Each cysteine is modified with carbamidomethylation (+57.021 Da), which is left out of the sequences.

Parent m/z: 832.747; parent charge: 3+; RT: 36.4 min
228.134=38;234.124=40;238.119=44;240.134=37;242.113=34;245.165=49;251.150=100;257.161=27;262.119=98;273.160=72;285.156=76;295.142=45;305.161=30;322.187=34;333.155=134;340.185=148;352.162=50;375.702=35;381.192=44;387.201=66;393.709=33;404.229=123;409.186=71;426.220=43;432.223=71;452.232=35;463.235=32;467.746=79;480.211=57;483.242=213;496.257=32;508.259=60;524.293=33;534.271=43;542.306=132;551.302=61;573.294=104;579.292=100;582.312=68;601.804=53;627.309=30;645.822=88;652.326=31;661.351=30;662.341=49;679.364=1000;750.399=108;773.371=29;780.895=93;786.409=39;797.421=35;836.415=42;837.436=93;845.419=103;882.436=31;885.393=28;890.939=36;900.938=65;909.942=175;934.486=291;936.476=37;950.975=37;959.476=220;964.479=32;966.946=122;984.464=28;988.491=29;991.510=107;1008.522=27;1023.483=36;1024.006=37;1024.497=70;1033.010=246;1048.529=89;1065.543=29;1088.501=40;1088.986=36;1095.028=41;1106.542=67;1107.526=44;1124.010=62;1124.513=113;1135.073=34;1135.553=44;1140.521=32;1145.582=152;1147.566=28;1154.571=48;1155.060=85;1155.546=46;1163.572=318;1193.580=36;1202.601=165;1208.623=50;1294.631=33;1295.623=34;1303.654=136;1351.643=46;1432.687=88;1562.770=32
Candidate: AVGGFFVEEKETGPGGPSAPVGGGRH, very strong
Modifications: none; Molecular formula: C110H166N32O35; Theoretical neutral mass: 2495.2193 Da; Precursor neutral mass: 2495.219 Da; Order not fixed by the main ion series: A1-V2, G23-H26
Annotated peaks:
228.13: b3
242.11: GPS internal
257.16: a4
262.12: GGF internal
285.16: b4
295.14: FF internal
340.19: y7(2+)
352.16: GFF internal
375.70: y8(2+)
404.23: a5
409.19: GGFF internal
426.22: y4
432.22: b5
467.75: y10(2+)
483.24: y5
496.26: y11(2+)
524.29: PVGGGR internal
551.30: a6
573.29: y13(2+)
579.29: b6
582.31: y6
601.80: y14(2+)
652.33: y15(2+)
662.34: y7-17
679.36: y7
750.40: y8
773.37: b16-17(2+)
780.90: y17(2+)
836.42: y18-18(2+)
837.44: y9
845.42: y18(2+)
909.94: y19(2+)
934.49: y10
959.48: y20(2+)
991.51: y11
1024.01: y21-18(2+)
1024.50: y21-17(2+)
1033.01: y21(2+)
1048.53: y12
1106.54: y22(2+)
1145.58: y13
1154.57: y24-18(2+)
1155.06: y24-17(2+)
1163.57: y24(2+)
1193.58: b11
1202.60: y14
1294.63: b12
1303.65: y15
1351.64: b13
1432.69: y16

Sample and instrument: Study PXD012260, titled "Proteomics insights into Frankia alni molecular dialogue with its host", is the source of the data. The sample material stems from Frankia alni ACN14a. Proteins briefly run into SDS-PAGE, excised as a single band, trypsin-digested; peptides analysed by nanoLC-MS/MS on a Q Exactive HF. Sample details: strain: ACN14a. Proteins were proteolysed with trypsin.